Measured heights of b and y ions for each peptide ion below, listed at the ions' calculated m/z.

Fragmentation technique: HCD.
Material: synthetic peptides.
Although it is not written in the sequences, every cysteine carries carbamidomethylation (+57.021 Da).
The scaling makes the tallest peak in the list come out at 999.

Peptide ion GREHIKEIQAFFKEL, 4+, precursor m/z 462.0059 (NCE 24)
132.102  150 y1, 214.130  10 b2, 240.619  60 b4++, 261.145  30 y2, 268.658  80 y4++
297.161  30 b5++, 321.851  30 b8+++, 342.192  340 y5++, 361.209  30 b6++, 364.537  380 b9+++
377.710  40 y6++, 388.216  310 b10+++, 389.239  340 y3, 425.730  140 b7++, 437.239  80 b11+++
480.231  120 b4, 482.272  260 b8++, 536.308  999 y4, 546.301  340 b9++, 571.974  170 b14+++
581.820  989 b10++, 593.315  170 b5, 655.354  100 b11++, 683.376  440 y5, 721.410  20 b6
728.888  40 b12++, 754.413  320 y6

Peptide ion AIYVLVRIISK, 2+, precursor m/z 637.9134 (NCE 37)
147.113  260 y1, 185.128  579 b2, 234.145  300 y2, 347.229  40 y3, 348.192  400 b3
414.787  70 y7++, 447.260  90 b4, 464.321  70 y8++, 545.853  200 y9++, 560.344  50 b5
602.395  30 y10++, 616.414  200 y5, 715.482  360 y6, 815.514  160 b7, 828.567  999 y7
927.635  709 y8, 1041.682  70 b9, 1090.698  899 y9

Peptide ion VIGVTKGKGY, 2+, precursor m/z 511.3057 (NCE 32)
182.081  90 y1, 213.160  200 b2, 239.103  40 y2, 270.181  150 b3, 327.184  20 y6++
367.198  40 y3, 369.250  20 b4, 376.719  30 y7++, 405.229  250 y8++, 424.219  110 y4
461.771  300 y9++, 552.314  100 y5, 653.362  310 y6, 752.430  60 y7, 783.509  20 b8
809.452  999 y8, 922.536  90 y9

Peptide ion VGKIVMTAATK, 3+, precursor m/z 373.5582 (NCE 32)
147.113  999 y1, 157.097  80 b2, 248.160  939 y2, 285.192  300 b3, 319.198  789 y3
390.235  719 y4, 398.276  440 b4, 491.282  859 y5, 497.345  350 b5, 622.323  370 y6
628.385  70 b6, 721.391  470 y7, 834.475  240 y8

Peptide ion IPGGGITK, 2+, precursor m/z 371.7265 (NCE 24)
147.113  20 y1, 211.144  20 b2, 248.160  10 y2, 315.184  999 y7++, 382.208  20 b5
475.287  10 y5, 532.309  140 y6, 629.362  300 y7

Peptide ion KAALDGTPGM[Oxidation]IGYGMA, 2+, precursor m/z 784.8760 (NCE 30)
200.139  50 b2, 221.095  589 y2, 271.176  80 b3, 278.117  659 y3, 384.261  170 b4
406.219  130 b9++, 441.180  170 y4, 479.737  290 b10++, 498.202  100 y5, 499.287  230 b5
536.279  120 b11++, 564.790  390 b12++, 611.286  150 y6, 646.321  130 b13++, 657.357  999 b7
674.832  380 b14++, 811.431  210 b9, 912.395  470 y9, 958.466  689 b10, 1071.550  350 b11
1128.572  509 b12, 1291.635  80 b13, 1348.657  130 b14

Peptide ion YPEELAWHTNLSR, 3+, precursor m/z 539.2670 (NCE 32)
175.119  111 y1, 261.123  174 b2, 262.151  79 y2, 364.196  333 y6++, 375.235  63 y3
390.166  48 b3, 457.236  222 y7++, 489.278  270 y4, 492.754  254 y8++, 513.738  16 b8++
519.209  32 b4, 549.296  254 y9++, 590.326  857 y5, 613.817  412 y10++, 678.339  634 y11++
703.330  32 b6, 726.865  539 y12++, 727.385  999 y6, 913.464  349 y7, 984.501  222 y8
1097.585  63 y9, 1226.628  48 y10, 1355.670  16 y11

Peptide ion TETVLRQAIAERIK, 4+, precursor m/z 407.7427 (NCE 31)
147.113  30 y1, 231.098  180 b2, 260.197  20 y2, 308.692  60 y5++, 365.235  30 y6++
399.919  50 y10+++, 400.753  10 y7++, 416.298  60 y3, 432.942  40 y11+++, 466.624  30 y12+++
542.833  110 y9++, 545.341  180 y4, 599.375  999 y10++, 616.378  739 y5, 648.909  310 y11++
699.433  70 y12++, 729.462  130 y6, 800.499  40 y7, 928.557  40 y8